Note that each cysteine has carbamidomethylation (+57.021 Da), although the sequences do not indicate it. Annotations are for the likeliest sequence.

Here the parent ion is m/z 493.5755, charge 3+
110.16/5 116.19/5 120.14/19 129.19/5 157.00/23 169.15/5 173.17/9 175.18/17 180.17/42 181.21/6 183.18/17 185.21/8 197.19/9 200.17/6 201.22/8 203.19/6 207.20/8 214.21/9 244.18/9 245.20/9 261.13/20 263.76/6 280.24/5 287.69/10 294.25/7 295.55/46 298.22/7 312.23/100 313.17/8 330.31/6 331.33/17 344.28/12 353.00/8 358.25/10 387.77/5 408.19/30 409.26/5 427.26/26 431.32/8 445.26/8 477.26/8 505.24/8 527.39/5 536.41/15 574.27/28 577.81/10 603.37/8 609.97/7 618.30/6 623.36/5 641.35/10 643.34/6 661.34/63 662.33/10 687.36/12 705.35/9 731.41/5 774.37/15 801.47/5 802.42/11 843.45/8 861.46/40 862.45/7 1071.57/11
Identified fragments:
y1 +R	175.18
y2 +H	312.23
y3 +D	427.26
y3(2+)	214.21
y4 +F	574.27
y4(2+)	287.69
y5 +S	661.34
y5(2+)	331.33
y6 +L	774.37
y6(2+)	387.77
y7 +S	861.46
y7(2+)	431.32
y9 +PI	1071.57
y9(2+)	536.41
y9(3+)	358.25
y10(2+) +M(+15.99)	609.97
b2 +LM(+15.99)	261.13
b3 +M(+15.99)	408.19
b4 +P	505.24
b5 +I	618.30
b6 +S	705.35
y2-H2O	294.25
y5-H2O	643.34
y7-H2O	843.45
b6-H2O	687.36
b6-H2O(2+)	344.28
a4	477.26
immonium H	110.16
immonium F	120.14
y5 13C	662.33
y7 13C	862.45
Candidates, best first:
- LM(+15.99)M(+15.99)PISLSFDHR | confident, 99%
Modified residues: oxidation on M2 and oxidation on M3
Chemical formula: C64H103N17O19S2
Calculated monoisotopic mass: 1477.7058 Da
Precursor mass error: -0.7 ppm
Order taken from the database: L1-M2

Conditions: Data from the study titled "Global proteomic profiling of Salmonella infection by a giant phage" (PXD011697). Sample organism: Salmonella phage SPN3US. Sample details: material: cells; medium: M9CA medium with glucose. Enzyme used for proteolysis: trypsin. Source instrument: Orbitrap Fusion Lumos. MS2 resolution: low (0.5 m/z tolerance).